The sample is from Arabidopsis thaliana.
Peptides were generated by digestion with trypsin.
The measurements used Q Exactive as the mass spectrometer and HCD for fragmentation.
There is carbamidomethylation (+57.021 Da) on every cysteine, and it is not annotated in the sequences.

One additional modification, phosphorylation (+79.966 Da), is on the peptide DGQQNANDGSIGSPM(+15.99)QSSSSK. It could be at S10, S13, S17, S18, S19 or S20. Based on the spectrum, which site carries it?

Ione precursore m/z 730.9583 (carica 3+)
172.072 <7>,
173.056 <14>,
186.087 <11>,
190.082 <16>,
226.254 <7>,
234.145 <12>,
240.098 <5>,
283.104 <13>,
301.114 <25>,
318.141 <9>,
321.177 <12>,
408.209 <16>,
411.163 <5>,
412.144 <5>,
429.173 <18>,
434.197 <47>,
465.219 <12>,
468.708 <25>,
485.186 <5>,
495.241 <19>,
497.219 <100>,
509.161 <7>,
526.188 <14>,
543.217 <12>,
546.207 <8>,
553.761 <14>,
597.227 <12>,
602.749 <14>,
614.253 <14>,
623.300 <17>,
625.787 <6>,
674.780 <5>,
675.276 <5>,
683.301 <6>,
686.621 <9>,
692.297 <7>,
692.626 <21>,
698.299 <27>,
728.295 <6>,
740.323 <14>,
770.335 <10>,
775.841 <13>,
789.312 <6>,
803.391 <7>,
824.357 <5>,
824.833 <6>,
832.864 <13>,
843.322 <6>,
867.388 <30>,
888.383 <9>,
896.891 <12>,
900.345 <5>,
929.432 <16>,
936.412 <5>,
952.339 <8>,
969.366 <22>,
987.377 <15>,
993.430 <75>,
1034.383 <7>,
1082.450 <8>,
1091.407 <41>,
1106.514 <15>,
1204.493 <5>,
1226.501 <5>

The modified residue is S13: DGQQNANDGSIGS(+79.97)PM(+15.99)QSSSSK. Evidence: y11^2 at 602.749, b10 at 987.377 and y10 at 1091.407. Fits S13. Does not fit S10. When tested against y8^2 at 434.197, y5 at 495.241 and y8 at 867.388, the placement at S13 holds and the placement at S17 does not. ion(s): y8^2 at 434.197, y5 at 495.241 and y8 at 867.388 | fits: S13 | does not fit: S18.

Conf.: 99%
Peaks accounted for: 173.06 -> b2, 186.09 -> int. GQ, 234.15 -> y2, 283.10 -> b3-H2O, 301.11 -> b3, 321.18 -> y3, 408.21 -> y4, 411.16 -> b4-H2O, 412.14 -> b4-NH3, 429.17 -> b4, 434.20 -> y8^2, 468.71 -> y9-H3PO4^2, 495.24 -> y5, 497.22 -> y10-H3PO4^2, 526.19 -> b5-NH3, 543.22 -> b5, 546.21 -> y10^2, 553.76 -> y11-H3PO4^2, 597.23 -> b6-NH3, 602.75 -> y11^2, 614.25 -> b6, 623.30 -> y6, 625.79 -> y13-H3PO4^2, 674.78 -> y13^2, 675.28 -> y13^2 M+1, 683.30 -> y14-H3PO4^2, 698.30 -> parent-H3PO4^3, 728.30 -> b7, 740.32 -> y15-H3PO4^2, 770.34 -> y7, 775.84 -> y16-H3PO4^2, 789.31 -> y15^2, 803.39 -> y8-CH4SO, 824.83 -> y16^2, 832.86 -> y17-H3PO4^2, 843.32 -> b8, 867.39 -> y8, 896.89 -> y18-H3PO4^2, 900.35 -> b9, 936.41 -> y9-H3PO4, 969.37 -> b10-H2O, 987.38 -> b10, 993.43 -> y10-H3PO4, 1034.38 -> y9, 1082.45 -> b11-H2O, 1091.41 -> y10, 1106.51 -> y11-H3PO4, 1204.49 -> y11, 1226.50 -> b13-H3PO4